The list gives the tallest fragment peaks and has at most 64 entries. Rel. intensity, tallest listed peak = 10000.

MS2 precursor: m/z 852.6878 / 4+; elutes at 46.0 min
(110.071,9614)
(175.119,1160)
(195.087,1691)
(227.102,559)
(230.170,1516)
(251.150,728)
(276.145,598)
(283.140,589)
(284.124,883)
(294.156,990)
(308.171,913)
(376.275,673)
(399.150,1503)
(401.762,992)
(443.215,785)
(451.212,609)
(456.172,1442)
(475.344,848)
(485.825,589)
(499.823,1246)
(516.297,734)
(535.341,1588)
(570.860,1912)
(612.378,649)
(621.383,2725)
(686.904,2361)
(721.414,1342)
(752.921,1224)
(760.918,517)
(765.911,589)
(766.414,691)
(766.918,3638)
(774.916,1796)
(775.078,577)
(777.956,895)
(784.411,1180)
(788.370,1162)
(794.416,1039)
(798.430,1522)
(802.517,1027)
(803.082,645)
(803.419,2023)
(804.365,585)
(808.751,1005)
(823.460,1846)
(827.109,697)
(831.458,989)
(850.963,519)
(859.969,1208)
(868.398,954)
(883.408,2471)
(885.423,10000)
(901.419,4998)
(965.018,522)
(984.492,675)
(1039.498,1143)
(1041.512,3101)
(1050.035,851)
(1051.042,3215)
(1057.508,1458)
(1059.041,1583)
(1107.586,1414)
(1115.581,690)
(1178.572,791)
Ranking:
1. [TMT6plex]-ASGK[TMT6plex]PVAATM[Oxidation]C[Carbamidomethyl]IGPEGDLHGVPPGEC[Carbamidomethyl]AVR (firm, 99%)
Modifications: a TMT 6/10/11-plex tag on the N-terminus, a TMT 6/10/11-plex tag on K4, oxidation on M10, carbamidomethylation on C11 and carbamidomethylation on C26
Calculated mass: 3406.7201 Da
Error: +0.6 ppm
Backbone bonds with an ion: 15 of 28
Organism: Mus musculus
Measured neutral mass: 3406.722 Da
Marked peaks: 885.42 = y8, 110.07 = imm(H), 1041.51 = y10, 621.38 = b9^2, 570.86 = b8^2, 774.92 = b11^2, 195.09 = int(HG), 535.34 = b7^2, 1059.04 = b17^2, 230.17 = cleaved tag, 399.15 = int(PEGD), 499.82 = b6^2, 859.97 = b13^2, 788.37 = y7, 175.12 = y1, 802.52 = b4, 808.75 = b20^3, 401.76 = b4^2, 294.16 = int(HGV), 831.46 = b12^2, 868.40 = y8-NH3, 308.17 = int(LHG), 284.12 = int(GPE), 1050.04 = b17-H2O^2, 1178.57 = y11, 443.22 = y8^2, 251.15 = int(LH), 766.41 = b11-H2O^2 iso1, 1115.58 = b18^2, 984.49 = y9, 612.38 = b9-H2O^2, 765.91 = b11-H2O^2, 227.10 = int(PE), 850.96 = b13-H2O^2

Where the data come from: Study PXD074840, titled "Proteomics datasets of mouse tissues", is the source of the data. Sample origin: Mus musculus. Conditions of this sample: strain: C57BL/6N; sex: male and female mixed in TMT set. Enzymatic digestion was performed using trypsin. How were the spectra acquired? On Orbitrap Exploris 240, using HCD.